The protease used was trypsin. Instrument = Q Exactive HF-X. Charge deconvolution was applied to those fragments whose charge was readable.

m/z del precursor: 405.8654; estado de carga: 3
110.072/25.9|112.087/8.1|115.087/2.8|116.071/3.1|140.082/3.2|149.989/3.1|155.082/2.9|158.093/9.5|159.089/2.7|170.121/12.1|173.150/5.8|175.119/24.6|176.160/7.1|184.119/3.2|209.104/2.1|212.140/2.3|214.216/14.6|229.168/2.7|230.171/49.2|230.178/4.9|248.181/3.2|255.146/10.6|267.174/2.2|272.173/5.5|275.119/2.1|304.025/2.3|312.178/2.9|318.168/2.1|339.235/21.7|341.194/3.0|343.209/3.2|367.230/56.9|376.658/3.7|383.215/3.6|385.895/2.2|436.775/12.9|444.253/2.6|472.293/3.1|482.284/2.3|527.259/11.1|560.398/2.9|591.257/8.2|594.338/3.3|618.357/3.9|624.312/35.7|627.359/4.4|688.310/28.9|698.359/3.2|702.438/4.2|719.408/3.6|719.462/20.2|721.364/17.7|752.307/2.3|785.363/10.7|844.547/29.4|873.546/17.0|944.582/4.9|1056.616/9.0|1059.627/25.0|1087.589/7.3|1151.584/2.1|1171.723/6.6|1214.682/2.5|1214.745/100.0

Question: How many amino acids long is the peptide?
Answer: Number of residues: 8.

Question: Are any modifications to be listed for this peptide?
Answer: Yes, record a TMT 6/10/11-plex tag on the N-terminus, oxidation on M6 and oxidation on M7.

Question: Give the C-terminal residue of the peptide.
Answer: Arginine, written R.

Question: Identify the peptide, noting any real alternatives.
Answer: [TMT6plex]-HPPGEM[Oxidation]M[Oxidation]R
Reliability: highly likely
Other possibilities: none close

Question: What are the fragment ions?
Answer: H immonium 110.072; R-NH3 immonium 112.087; y1-NH3 158.093; y1 175.119; b1 2+ 184.119; tag ion 230.171; a1 339.235; b1 367.230; y6 2+ 376.658; y5-CH4SO 591.257; b4 618.357; y6-CH4SO 688.310; y6 752.307; y7-CH4SO 785.363

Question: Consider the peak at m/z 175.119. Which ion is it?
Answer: The peak at m/z 175.119 comes from y1, that is, the last residue (R), charge 1+.

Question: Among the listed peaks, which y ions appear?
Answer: y1 and y6.

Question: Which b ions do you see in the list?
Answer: b1 and b4.

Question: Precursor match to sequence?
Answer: Calculated m/z: 405.8652; error: +0.4 ppm.